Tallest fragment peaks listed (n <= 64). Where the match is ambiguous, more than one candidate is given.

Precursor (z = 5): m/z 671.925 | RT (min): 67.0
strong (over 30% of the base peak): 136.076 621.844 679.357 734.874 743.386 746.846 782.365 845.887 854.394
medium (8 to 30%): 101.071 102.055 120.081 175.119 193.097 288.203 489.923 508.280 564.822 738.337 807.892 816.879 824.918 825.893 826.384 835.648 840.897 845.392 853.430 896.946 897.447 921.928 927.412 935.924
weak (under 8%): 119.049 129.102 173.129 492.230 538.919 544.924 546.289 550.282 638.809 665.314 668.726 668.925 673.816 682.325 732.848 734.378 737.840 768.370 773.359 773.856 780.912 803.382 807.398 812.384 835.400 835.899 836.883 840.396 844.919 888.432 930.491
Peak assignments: 101.071 -> a1, 102.055 -> E immonium, 120.081 -> F immonium, 136.076 -> Y immonium, 175.119 -> y1, 288.203 -> y2, 508.280 -> y8 2+, 546.289 -> y4, 550.282 -> y13 3+, 564.822 -> y9 2+, 621.844 -> y10 2+, 638.809 -> b10 2+, 673.816 -> b11-NH3 2+, 679.357 -> y11 2+, 682.325 -> b11 2+, 734.378 -> y12-H2O 2+, 734.874 -> y12-NH3 2+, 737.840 -> b12-H2O 2+, 738.337 -> b12-NH3 2+, 743.386 -> y12 2+, 746.846 -> b12 2+, 773.359 -> b13-H2O 2+, 773.856 -> b13-NH3 2+, 782.365 -> b13 2+, 816.879 -> b14-H2O 2+, 824.918 -> y13 2+, 844.919 -> y14-NH3 2+, 845.392 -> b15-H2O 2+, 845.887 -> b15-H2O 2+ isotope, 853.430 -> y14 2+, 854.394 -> b15 2+, 888.432 -> y15-NH3 2+, 896.946 -> y15 2+, 897.447 -> y15 2+ isotope, 927.412 -> b16-NH3 2+, 935.924 -> b16 2+
Assignment: QMRELEDRFASEASGYQDNIARLEEEIR (98%)
Calculated monoisotopic mass: 3354.5899 Da; Share of listed intensity explained: 81%; Measured neutral mass: 3354.589 Da

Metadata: The biological source of the sample is Homo sapiens. Recorded for this sample: run type: fraction series; material: ureter tissue; clinical group: healthy; extract: whole tissue protein extract, OFFGel isoelectric focusing prefractionation, tryptic digest; method: Q Exactive, 120 min reversed-phase gradient, DDA; fraction: OFFGel fraction 3. enzyme=trypsin. Fragmentation used: HCD.